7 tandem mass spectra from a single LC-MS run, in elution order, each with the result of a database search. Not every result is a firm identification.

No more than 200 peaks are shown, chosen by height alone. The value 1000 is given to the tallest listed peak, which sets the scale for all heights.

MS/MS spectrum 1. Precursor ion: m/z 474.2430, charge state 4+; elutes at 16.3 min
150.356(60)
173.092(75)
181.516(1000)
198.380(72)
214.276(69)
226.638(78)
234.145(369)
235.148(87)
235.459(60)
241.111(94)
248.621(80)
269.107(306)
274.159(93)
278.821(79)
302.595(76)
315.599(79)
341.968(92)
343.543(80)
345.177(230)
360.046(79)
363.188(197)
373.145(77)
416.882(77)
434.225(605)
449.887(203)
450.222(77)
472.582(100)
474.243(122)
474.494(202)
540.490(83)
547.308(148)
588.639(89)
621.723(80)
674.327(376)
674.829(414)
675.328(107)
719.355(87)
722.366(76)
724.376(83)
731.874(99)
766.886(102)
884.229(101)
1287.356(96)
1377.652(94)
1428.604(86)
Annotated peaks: 234.145: y2, 363.188: y3, 434.225: y4, 547.308: y5, 274.159: y5^2, 719.355: y7, 269.107: b2, 674.327: b12^2, 449.887: b12^3, 345.177: y3-H2O, 173.092: y3-H2O^2, 241.111: a2, 474.243: p^4, 235.148: y2 13C, 450.222: b12^3 13C, 474.494: p^4 13C, 674.829: b12^2 13C, 675.328: b12^2 13C2
Top hit: MHVAQHKLETGDLAESK (prob. 90%)
Intensity explained: 55%
Backbone bonds with an ion: 6 of 16
Precursor neutral mass: 1892.943 Da
Order not fixed by the main ion series: M1-H2, V3-T10, G11-D12, S16-K17

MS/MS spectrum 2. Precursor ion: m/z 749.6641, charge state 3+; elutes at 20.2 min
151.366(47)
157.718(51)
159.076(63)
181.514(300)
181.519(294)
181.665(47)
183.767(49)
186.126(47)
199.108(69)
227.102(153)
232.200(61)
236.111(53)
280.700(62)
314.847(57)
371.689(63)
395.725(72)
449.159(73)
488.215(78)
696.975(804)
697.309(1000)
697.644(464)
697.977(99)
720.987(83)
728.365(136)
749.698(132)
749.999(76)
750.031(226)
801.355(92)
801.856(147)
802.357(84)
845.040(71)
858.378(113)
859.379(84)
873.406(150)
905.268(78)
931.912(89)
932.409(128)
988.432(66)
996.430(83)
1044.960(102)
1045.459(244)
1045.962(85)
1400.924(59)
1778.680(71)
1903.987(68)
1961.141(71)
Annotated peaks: 873.406: y7, 988.432: y8, 801.355: y14^2, 931.912: y16^2, 996.430: y17^2, 1044.960: y18^2, 696.975: y18^3, 159.076: b2, 697.309: y18^3 13C, 697.644: y18^3 13C2, 697.977: y18^3 13C3, 801.856: y14^2 13C, 802.357: y14^2 13C2, 932.409: y16^2 13C, 1045.459: y18^2 13C, 1045.962: y18^2 13C2
Top hit: SAPEFNPDGSEKDPQSEEQR (prob. 90%)
Intensity explained: 57%
Backbone bonds with an ion: 6 of 19
Precursor neutral mass: 2245.970 Da
Order not fixed by the main ion series: S1-A2, F5-N6, P7-K12, P14-R20

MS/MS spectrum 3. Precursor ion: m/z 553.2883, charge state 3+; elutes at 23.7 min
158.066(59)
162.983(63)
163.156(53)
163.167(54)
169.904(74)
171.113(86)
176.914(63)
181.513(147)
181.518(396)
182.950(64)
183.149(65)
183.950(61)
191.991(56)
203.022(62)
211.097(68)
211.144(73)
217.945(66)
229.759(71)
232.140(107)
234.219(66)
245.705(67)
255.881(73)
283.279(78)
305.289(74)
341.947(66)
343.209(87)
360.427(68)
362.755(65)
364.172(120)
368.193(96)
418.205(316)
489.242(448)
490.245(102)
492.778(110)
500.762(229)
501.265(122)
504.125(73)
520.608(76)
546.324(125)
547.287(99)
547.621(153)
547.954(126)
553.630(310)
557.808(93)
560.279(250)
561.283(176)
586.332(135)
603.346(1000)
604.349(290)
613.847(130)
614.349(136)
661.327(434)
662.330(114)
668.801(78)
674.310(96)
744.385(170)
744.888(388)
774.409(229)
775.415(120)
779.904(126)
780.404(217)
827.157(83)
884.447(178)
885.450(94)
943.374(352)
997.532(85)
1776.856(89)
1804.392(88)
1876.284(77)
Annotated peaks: 232.140: y2, 418.205: y4, 489.242: y5, 560.279: y6, 661.327: y7, 774.409: y8, 492.778: y10^2, 674.310: b6, 884.447: b8, 997.532: b9, 547.287: p-H2O^3, 490.245: y5 13C, 547.621: p-H2O^3 13C, 547.954: p-H2O^3 13C2, 561.283: y6 13C, 662.330: y7 13C, 775.415: y8 13C, 885.450: b8 13C
Top hit: NKDTNTPLLTAAGEGR (prob. 90%)
Intensity explained: 32%
Backbone bonds with an ion: 7 of 15
Precursor neutral mass: 1656.843 Da
Order not fixed by the main ion series: N1-T6, P7-L8, G13-E14, G15-R16

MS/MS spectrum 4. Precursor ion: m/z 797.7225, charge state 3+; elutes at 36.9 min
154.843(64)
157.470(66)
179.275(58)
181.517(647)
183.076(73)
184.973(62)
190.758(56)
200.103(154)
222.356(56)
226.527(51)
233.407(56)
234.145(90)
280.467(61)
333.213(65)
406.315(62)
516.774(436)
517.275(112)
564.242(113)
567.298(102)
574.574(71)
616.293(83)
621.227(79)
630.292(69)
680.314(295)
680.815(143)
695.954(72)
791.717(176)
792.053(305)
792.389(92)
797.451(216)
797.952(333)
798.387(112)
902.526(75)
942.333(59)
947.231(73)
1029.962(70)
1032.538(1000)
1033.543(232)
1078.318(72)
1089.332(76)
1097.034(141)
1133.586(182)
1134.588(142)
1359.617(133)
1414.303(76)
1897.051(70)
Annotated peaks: 234.145: y2, 333.213: y3, 1032.538: y9, 516.774: y9^2, 1133.586: y10, 567.298: y10^2, 200.103: b2, 1359.617: b13, 680.314: b13^2, 183.076: b2-NH3, 564.242: b11-H2O^2, 791.717: p-H2O^3, 792.053: p-NH3^3, 517.275: y9^2 13C, 680.815: b13^2 13C, 792.389: p-NH3^3 13C, 1033.543: y9 13C, 1134.588: y10 13C
Top hit: AQGGKPEETC[+57.0215]SLTPEC[+57.0215]LTVVSK (prob. 60%)
Precursor neutral mass: 2390.146 Da

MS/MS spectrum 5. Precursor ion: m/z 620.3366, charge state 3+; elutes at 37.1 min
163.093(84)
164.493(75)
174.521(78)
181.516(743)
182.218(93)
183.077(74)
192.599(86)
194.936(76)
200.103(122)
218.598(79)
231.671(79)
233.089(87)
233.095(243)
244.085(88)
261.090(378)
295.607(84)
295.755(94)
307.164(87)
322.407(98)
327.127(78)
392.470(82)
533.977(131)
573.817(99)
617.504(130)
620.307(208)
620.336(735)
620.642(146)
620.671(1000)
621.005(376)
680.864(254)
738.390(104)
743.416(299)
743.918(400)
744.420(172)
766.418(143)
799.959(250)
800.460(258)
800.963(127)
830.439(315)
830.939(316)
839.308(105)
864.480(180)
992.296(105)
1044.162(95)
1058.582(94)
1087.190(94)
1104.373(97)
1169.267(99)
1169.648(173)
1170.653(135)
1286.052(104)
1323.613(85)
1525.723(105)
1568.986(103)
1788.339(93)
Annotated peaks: 1169.648: y10, 743.416: y13^2, 799.959: y14^2, 864.480: y15^2, 261.090: b2, 233.095: a2, 620.336: p^3, 620.671: p^3 13C, 621.005: p^3 13C2, 743.918: y13^2 13C, 744.420: y13^2 13C2, 800.460: y14^2 13C, 800.963: y14^2 13C2, 1170.653: y10 13C
Top hit: MEITSKPLALDEIDRK (prob. 90%)
Intensity explained: 47%
Backbone bonds with an ion: 4 of 15
Precursor neutral mass: 1857.988 Da
Order not fixed by the main ion series: T4-K6, P7-K16

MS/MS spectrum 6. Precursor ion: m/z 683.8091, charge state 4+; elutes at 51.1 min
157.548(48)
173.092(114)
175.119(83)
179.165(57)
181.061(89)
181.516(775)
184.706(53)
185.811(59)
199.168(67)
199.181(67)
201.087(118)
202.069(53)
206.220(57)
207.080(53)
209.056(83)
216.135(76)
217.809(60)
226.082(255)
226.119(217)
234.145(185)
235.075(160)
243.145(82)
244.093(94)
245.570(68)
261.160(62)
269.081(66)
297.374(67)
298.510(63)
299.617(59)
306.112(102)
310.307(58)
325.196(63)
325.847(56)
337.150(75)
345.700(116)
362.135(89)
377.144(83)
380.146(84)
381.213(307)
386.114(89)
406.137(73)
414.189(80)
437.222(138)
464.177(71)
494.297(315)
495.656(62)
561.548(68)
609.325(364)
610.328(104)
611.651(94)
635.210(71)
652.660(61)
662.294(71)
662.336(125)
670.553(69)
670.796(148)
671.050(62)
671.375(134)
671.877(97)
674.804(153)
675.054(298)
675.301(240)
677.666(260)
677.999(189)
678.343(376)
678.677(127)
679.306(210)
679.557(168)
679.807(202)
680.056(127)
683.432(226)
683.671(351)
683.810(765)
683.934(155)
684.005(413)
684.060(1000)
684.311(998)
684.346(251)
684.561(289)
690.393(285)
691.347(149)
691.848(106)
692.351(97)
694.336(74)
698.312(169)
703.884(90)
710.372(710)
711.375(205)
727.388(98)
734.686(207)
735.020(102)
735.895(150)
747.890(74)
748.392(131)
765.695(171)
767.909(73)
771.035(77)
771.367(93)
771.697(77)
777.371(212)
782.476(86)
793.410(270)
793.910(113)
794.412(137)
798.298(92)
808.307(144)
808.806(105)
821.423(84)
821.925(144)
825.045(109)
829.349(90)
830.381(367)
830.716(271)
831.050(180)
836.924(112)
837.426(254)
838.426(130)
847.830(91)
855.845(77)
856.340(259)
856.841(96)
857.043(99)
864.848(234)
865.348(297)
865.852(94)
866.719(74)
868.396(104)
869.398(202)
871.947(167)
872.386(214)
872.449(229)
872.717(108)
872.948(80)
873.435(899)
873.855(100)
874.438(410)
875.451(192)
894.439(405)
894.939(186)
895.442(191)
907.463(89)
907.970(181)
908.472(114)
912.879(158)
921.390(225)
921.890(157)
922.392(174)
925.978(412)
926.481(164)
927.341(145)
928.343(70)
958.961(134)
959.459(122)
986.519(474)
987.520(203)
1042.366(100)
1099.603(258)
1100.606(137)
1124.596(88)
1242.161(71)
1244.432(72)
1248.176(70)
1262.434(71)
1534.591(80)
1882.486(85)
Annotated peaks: 234.145: y2, 381.213: y3, 494.297: y4, 609.325: y5, 710.372: y6, 873.435: y7, 437.222: y7^2, 986.519: y8, 1099.603: y9, 671.375: y11^2, 735.895: y12^2, 793.410: y13^2, 836.924: y14^2, 894.439: y15^2, 958.961: y16^2, 830.381: y20^3, 868.396: y21^3, 244.093: b2, 1262.434: b10, 873.855: b14^2, 216.135: y2-H2O, 727.388: y12-NH3^2, 226.082: b2-H2O, 386.114: b3-H2O, 798.298: b6-H2O, 927.341: b7-H2O, 464.177: b7-H2O^2, 1042.366: b8-H2O, 1244.432: b10-H2O, 808.307: b13-H2O^2, 864.848: b14-H2O^2, 865.348: b14-NH3^2, 921.390: b15-H2O^2, 679.306: p-H2O^4, 679.557: p-NH3^4, 683.810: p^4, 243.145: int. NK, 261.160: int. IF, 362.135: int. YTD-H2O, 380.146: int. YTD, 610.328: y5 13C, 671.877: y11^2 13C, 679.807: p-NH3^4 13C, 680.056: p-NH3^4 13C2, 684.060: p^4 13C, 684.311: p^4 13C2, 684.561: p^4 13C3, 711.375: y6 13C, 793.910: y13^2 13C, 794.412: y13^2 13C2, 808.806: b13-H2O^2 13C, 830.716: y20^3 13C, 831.050: y20^3 13C2, 865.852: b14-NH3^2 13C, 874.438: y7 13C, 894.939: y15^2 13C, 895.442: y15^2 13C2, 921.890: b15-H2O^2 13C, 922.392: b15-H2O^2 13C2, 928.343: b7-H2O 13C, 959.459: y16^2 13C, 987.520: y8 13C, 1100.606: y9 13C
Top hit: ENC[+57.0215]QHFEDSDENKLIYTDIFSK (prob. 99%)
Intensity explained: 52%
Backbone bonds with an ion: 16 of 21
Precursor neutral mass: 2731.207 Da
Order not fixed by the main ion series: C3-F6, N12-K13, S21-K22

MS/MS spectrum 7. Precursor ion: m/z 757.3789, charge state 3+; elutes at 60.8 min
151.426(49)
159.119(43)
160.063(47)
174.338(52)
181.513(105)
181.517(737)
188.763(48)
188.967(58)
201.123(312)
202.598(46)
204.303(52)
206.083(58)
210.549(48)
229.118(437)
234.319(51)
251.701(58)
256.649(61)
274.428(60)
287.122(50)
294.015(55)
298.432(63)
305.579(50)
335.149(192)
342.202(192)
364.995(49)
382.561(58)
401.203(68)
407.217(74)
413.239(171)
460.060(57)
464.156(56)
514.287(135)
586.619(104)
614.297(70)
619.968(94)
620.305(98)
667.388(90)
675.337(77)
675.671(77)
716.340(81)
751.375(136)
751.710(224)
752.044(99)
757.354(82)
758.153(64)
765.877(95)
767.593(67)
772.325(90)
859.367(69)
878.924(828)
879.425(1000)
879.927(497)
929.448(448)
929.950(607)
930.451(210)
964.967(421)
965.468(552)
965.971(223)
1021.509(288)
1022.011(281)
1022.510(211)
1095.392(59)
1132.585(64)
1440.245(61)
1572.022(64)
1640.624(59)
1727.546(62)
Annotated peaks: 335.149: y2, 716.340: y12^2, 765.877: y13^2, 878.924: y15^2, 929.448: y16^2, 964.967: y17^2, 1021.509: y18^2, 229.118: b2, 342.202: b3, 413.239: b4, 514.287: b5, 201.123: a2, 751.375: p-H2O^3, 751.710: p-NH3^3, 752.044: p-NH3^3 13C, 879.425: y15^2 13C, 879.927: y15^2 13C2, 929.950: y16^2 13C, 930.451: y16^2 13C2, 965.468: y17^2 13C, 965.971: y17^2 13C2, 1022.011: y18^2 13C, 1022.510: y18^2 13C2
Top hit: DILATPEVPRPSLTWSGDC[+57.0215]R (prob. 90%)
Intensity explained: 69%
Backbone bonds with an ion: 7 of 19
Precursor neutral mass: 2269.115 Da
Order not fixed by the main ion series: D1-I2, P6-E7, P9-D18, C19-R20

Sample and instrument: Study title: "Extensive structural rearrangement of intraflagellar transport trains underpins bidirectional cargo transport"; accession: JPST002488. Taxonomy: Chlamydomonas reinhardtii. Conditions of this sample: strain: CC-4422 (dhc1b-3, mt+); genotype: dhc1b-3 temperature-sensitive dynein-2 heavy chain mutant; material: cilia; treatment: 34 °C for 10 hours, in situ DSSO cross-linking; medium: Tris-acetate-phosphate (TAP); extract: DSSO cross-linked peptides, size exclusion chromatography fraction; fraction: SEC C4. Protease used: trypsin. The measurements were made on Orbitrap Eclipse.